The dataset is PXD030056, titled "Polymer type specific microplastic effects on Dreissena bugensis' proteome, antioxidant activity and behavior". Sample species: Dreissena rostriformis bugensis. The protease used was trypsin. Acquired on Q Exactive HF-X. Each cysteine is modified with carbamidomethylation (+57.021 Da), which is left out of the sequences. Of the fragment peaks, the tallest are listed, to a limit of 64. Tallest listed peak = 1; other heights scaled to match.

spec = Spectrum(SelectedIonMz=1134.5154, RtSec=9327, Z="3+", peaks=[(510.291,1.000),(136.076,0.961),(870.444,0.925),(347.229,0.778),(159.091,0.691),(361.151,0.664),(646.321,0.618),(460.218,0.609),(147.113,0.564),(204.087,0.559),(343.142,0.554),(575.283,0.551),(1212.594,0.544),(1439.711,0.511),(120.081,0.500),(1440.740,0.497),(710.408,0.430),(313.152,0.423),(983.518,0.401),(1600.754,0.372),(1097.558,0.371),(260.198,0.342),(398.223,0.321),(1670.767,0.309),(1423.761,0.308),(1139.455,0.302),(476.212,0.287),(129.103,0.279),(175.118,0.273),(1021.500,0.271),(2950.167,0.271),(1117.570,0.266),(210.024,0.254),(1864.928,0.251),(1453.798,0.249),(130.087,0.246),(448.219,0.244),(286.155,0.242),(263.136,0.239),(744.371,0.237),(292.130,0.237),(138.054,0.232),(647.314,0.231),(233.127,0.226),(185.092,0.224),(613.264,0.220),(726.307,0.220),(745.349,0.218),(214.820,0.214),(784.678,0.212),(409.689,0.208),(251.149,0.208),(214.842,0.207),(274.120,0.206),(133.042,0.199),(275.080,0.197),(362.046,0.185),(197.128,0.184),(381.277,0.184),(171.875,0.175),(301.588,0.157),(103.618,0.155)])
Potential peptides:
1. SSWVMTCAYAPSGAYVACGGLDNICSIYSLK | 90%
Modifications: only the fixed ones
Theoretical neutral mass: 3400.5236 Da
Mass error: +0.2 ppm
Cleavages seen: 13 of 30
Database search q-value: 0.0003
Source protein: Guanine nucleotide-binding protein subunit beta (DPMN_124226, A0A9D4GV91)
Measured neutral mass: 3400.524 Da
Labelled peaks: 129.103 is y1-H2O; 130.087 is y1-NH3; 133.042 is imm(C(cam)); 136.076 is imm(Y); 147.113 is y1; 159.091 is imm(W); 185.092 is internal PS; 260.198 is y2; 263.136 is internal YV; 274.120 is internal SW; 275.080 is internal CGG; 286.155 is internal WV; 292.130 is internal GAY; 313.152 is internal APSG; 343.142 is b3-H2O; 347.229 is y3; 361.151 is b3; 460.218 is b4; 476.212 is internal PSGAY; 510.291 is y4; 575.283 is internal PSGAYV; 710.408 is y6; 870.444 is y7; 983.518 is y8; 1097.558 is y9; 1139.455 is b10-H2O; 1212.594 is y10; 1439.711 is y13; 1670.767 is y15